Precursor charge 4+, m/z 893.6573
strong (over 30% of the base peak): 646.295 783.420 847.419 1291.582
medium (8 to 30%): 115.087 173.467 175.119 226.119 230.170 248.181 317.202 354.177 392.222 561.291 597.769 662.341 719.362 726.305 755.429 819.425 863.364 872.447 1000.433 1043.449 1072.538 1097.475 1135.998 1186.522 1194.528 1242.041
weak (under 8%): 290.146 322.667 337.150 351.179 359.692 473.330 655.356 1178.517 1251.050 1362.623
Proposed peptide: (+229.16)-SPM(+15.99)TGQPQQTGQSSNTGYNAPPPHHGSYEDR, probability 0.99
Molecular formula: C146[13C]4H224N45[15N]O54S
Explained intensity: 80%
Bonds covered: 18 of 30
Protein match: RRM domain-containing protein (CTHT_0048550, G0SB16)
Species: Chaetomium thermophilum
Observed mass: 3570.600 Da
What each peak is: 175.119 = y1; 290.146 = y2; 726.305 = y6; 863.364 = y7; 1000.433 = y8; 1097.475 = y9; 1194.528 = y10; 597.769 = y10++; 1291.582 = y11; 646.295 = y11++; 1362.623 = y12; 1043.449 = y19++; 1135.998 = y21++; 1186.522 = y22++; 317.202 = b1; 561.291 = b3; 662.341 = b4; 719.362 = b5; 847.419 = b6; 1072.538 = b8; 1242.041 = y23-NH3++; 783.420 = b6-CH4SO; 819.425 = a6; 226.119 = internal QP; 354.177 = internal QPQ; 230.170 = tag ion

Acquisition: The sample was taken from Thermochaetoides thermophila. Sample details: strain: CGMCC 3.17990; material: mycelium; medium: CCM medium; time: 3 days growth; temperature: 30, 50 and 55 °C mixed in one TMT set; fraction: 2. Digest: trypsin. Recorded with HCD fragmentation (instrument: Q Exactive Plus).